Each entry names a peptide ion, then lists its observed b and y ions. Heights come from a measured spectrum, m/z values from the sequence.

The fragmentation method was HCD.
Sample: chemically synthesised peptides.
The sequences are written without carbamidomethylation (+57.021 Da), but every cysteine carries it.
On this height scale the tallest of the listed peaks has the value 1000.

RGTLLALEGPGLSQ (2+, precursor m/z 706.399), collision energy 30
147.0764 / 455 <y1>
214.1299 / 6 <b2>
234.1084 / 1000 <y2>
315.1775 / 15 <b3>
347.1925 / 56 <y3>
363.2371 / 27 <b7 2+>
404.2140 / 7 <y4>
427.7584 / 45 <b8 2+>
428.2616 / 73 <b4>
456.2691 / 110 <b9 2+>
501.2667 / 341 <y5>
504.7955 / 49 <b10 2+>
533.3062 / 128 <b11 2+>
541.3456 / 210 <b5>
558.2882 / 374 <y6>
589.8482 / 22 <b12 2+>
612.3828 / 271 <b6>
633.3643 / 68 <b13 2+>
687.3308 / 61 <y7>
725.4669 / 348 <b7>
800.4149 / 37 <y8>
854.5094 / 634 <b8>
871.4520 / 16 <y9>
911.5309 / 464 <b9>
1008.5837 / 8 <b10>
1065.6051 / 381 <b11>
1178.6892 / 448 <b12>
1265.7212 / 178 <b13>

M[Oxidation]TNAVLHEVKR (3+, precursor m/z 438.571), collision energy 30
175.1190 / 463 <y1>
249.0903 / 111 <b2>
303.2139 / 109 <y2>
334.6956 / 1000 <y5 2+>
391.2376 / 847 <y6 2+>
402.2823 / 239 <y3>
440.7718 / 491 <y7 2+>
476.2903 / 657 <y8 2+>
531.3250 / 715 <y4>
533.3118 / 794 <y9 2+>
583.8356 / 219 <y10 2+>
668.3839 / 773 <y5>
781.4679 / 510 <y6>
880.5363 / 122 <y7>

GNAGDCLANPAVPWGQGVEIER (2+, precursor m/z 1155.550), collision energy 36
172.0717 / 19 <b2>
175.1190 / 93 <y1>
243.1088 / 20 <b3>
304.1616 / 38 <y2>
415.1572 / 22 <b5>
417.2456 / 48 <y3>
546.2882 / 20 <y4>
575.1879 / 17 <b6>
702.3781 / 41 <y6>
759.3090 / 20 <b8>
830.4366 / 15 <y7>
887.4581 / 70 <y8>
1073.5375 / 35 <y9>
1170.5902 / 1000 <y10>
1269.6586 / 94 <y11>
1340.6957 / 41 <y12>
1437.7485 / 388 <y13>
1551.7914 / 102 <y14>
1622.8285 / 71 <y15>

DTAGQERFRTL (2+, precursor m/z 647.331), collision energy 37
132.1019 / 31 <y1>
217.0819 / 221 <b2>
233.1496 / 64 <y2>
288.1190 / 27 <b3>
345.1405 / 45 <b4>
346.7137 / 114 <y5 2+>
389.2507 / 60 <y3>
411.2350 / 13 <y6 2+>
473.1991 / 14 <b5>
503.7751 / 35 <y8 2+>
531.2598 / 164 <b9 2+>
536.3191 / 111 <y4>
539.2936 / 82 <y9 2+>
581.7836 / 85 <b10 2+>
589.8174 / 1000 <y10 2+>
602.2416 / 17 <b6>
692.4202 / 16 <y5>
758.3428 / 45 <b7>
905.4112 / 18 <b8>
1006.5428 / 16 <y8>

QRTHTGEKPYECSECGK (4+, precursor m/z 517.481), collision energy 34
147.1128 / 340 <y1>
204.1343 / 401 <y2>
262.1404 / 597 <b4 2+>
312.6642 / 384 <b5 2+>
364.1649 / 719 <y3>
370.6387 / 179 <y6 2+>
443.2178 / 225 <b11 3+>
493.2075 / 390 <y4>
523.2736 / 732 <b4>
565.2181 / 284 <y9 2+>
580.2396 / 903 <y5>
629.2656 / 165 <y10 2+>
664.3231 / 248 <b11 2+>
722.2976 / 390 <y12 2+>
740.2702 / 1000 <y6>
772.8214 / 464 <y13 2+>
869.3128 / 484 <y7>
1129.4288 / 464 <y9>

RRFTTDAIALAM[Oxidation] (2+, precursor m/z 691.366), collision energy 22
166.0532 / 747 <y1>
237.0903 / 164 <y2>
350.1744 / 87 <y3>
389.2037 / 169 <b6 2+>
421.2115 / 92 <y4>
481.2643 / 91 <b8 2+>
516.7829 / 113 <b9 2+>
573.3250 / 306 <b10 2+>
605.3327 / 685 <y6>
608.8435 / 641 <b11 2+>
777.4002 / 1000 <b6>
1069.5234 / 50 <y10>
1145.6426 / 66 <b10>

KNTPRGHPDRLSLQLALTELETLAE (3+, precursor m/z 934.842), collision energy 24
148.0604 / 344 <y1>
219.0975 / 626 <y2>
332.1816 / 277 <y3>
433.2293 / 255 <y4>
502.2570 / 99 <b9 2+>
562.2719 / 137 <y5>
675.3560 / 124 <y6>
791.4271 / 457 <b7>
800.9370 / 140 <b14 2+>
804.3986 / 237 <y7>
857.4790 / 454 <b15 2+>
892.9976 / 522 <b16 2+>
949.5396 / 760 <b17 2+>
1000.0634 / 311 <b18 2+>
1064.5847 / 938 <b19 2+>
1121.1267 / 606 <b20 2+>
1185.6481 / 1000 <b21 2+>
1236.1719 / 589 <b22 2+>
1292.7139 / 378 <b23 2+>

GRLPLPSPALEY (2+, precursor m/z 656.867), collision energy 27
182.0812 / 331 <y1>
214.1299 / 48 <b2>
311.1237 / 156 <y2>
317.7054 / 8 <b6 2+>
327.2139 / 110 <b3>
361.2214 / 33 <b7 2+>
409.7478 / 145 <b8 2+>
424.2078 / 92 <y3>
424.2667 / 18 <b4>
445.2664 / 564 <b9 2+>
495.2449 / 8 <y4>
501.8084 / 624 <b10 2+>
537.3508 / 889 <b5>
566.3297 / 583 <b11 2+>
592.2977 / 413 <y5>
634.4035 / 76 <b6>
679.3297 / 34 <y6>
721.4355 / 797 <b7>
776.3825 / 289 <y7>
889.5254 / 881 <b9>
986.5193 / 46 <y9>
1002.6095 / 1000 <b10>
1099.6034 / 22 <y10>
1131.6521 / 472 <b11>

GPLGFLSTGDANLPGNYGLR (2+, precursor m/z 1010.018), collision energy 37
155.0815 / 509 <b2>
175.1190 / 311 <y1>
268.1656 / 312 <b3>
288.2030 / 52 <y2>
325.1870 / 228 <b4>
345.2245 / 137 <y3>
472.2554 / 120 <b5>
508.2878 / 105 <y4>
622.3307 / 51 <y5>
679.3522 / 75 <y6>
776.4050 / 1000 <y7>
889.4890 / 152 <y8>
1003.5320 / 137 <y9>
1074.5691 / 507 <y10>
1189.5961 / 95 <y11>
1246.6174 / 256 <y12>
1347.6652 / 247 <y13>
1434.6971 / 485 <y14>
1547.7812 / 229 <y15>
1751.8711 / 34 <y17>

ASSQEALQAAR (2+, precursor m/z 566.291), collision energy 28
159.0764 / 277 <b2>
175.1190 / 273 <y1>
246.1561 / 150 <y2>
317.1932 / 296 <y3>
374.1670 / 87 <b4>
443.7407 / 83 <y8 2+>
445.2518 / 575 <y4>
487.2567 / 301 <y9 2+>
503.2096 / 218 <b5>
530.7727 / 84 <y10 2+>
558.3358 / 520 <y5>
574.2467 / 65 <b6>
629.3729 / 838 <y6>
687.3308 / 96 <b7>
758.4155 / 1000 <y7>
815.3893 / 84 <b8>
973.5061 / 240 <y9>

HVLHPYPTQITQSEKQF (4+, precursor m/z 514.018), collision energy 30
166.0863 / 363 <y1>
237.1346 / 76 <b2>
244.1424 / 25 <b4 2+>
292.6688 / 26 <b5 2+>
294.1448 / 70 <y2>
350.2187 / 43 <b3>
358.5224 / 19 <b9 3+>
374.2005 / 192 <b6 2+>
383.6901 / 12 <y6 2+>
422.2398 / 130 <y3>
422.7269 / 32 <b7 2+>
429.8997 / 240 <b11 3+>
434.2140 / 34 <y7 2+>
473.2507 / 341 <b8 2+>
487.2776 / 229 <b4>
537.2800 / 1000 <b9 2+>
551.2824 / 62 <y4>
593.8220 / 186 <b10 2+>
629.9952 / 13 <b16 3+>
638.3144 / 306 <y5>
644.3458 / 36 <b11 2+>
708.3751 / 27 <b12 2+>
747.3937 / 292 <b6>
766.3730 / 166 <y6>
816.4125 / 19 <b14 2+>
867.4207 / 130 <y7>
945.4941 / 47 <b8>
1073.5527 / 76 <b9>

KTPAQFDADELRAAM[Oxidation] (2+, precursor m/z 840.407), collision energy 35
166.0532 / 549 <y1>
230.1499 / 419 <b2>
237.0903 / 174 <y2>
308.1275 / 113 <y3>
327.2027 / 35 <b3>
464.2286 / 294 <y4>
526.2984 / 25 <b5>
577.3126 / 531 <y5>
608.7958 / 24 <b11 2+>
641.7902 / 55 <y11 2+>
673.3668 / 27 <b6>
686.8464 / 29 <b12 2+>
706.3552 / 635 <y6>
722.3650 / 35 <b13 2+>
725.8352 / 684 <y13 2+>
757.8835 / 26 <b14 2+>
776.3590 / 133 <y14 2+>
788.3937 / 78 <b7>
821.3822 / 477 <y7>
859.4308 / 38 <b8>
892.4193 / 834 <y8>
974.4578 / 48 <b9>
1007.4462 / 1000 <y9>
1154.5146 / 979 <y10>
1282.5732 / 245 <y11>
1353.6104 / 176 <y12>
1450.6631 / 71 <y13>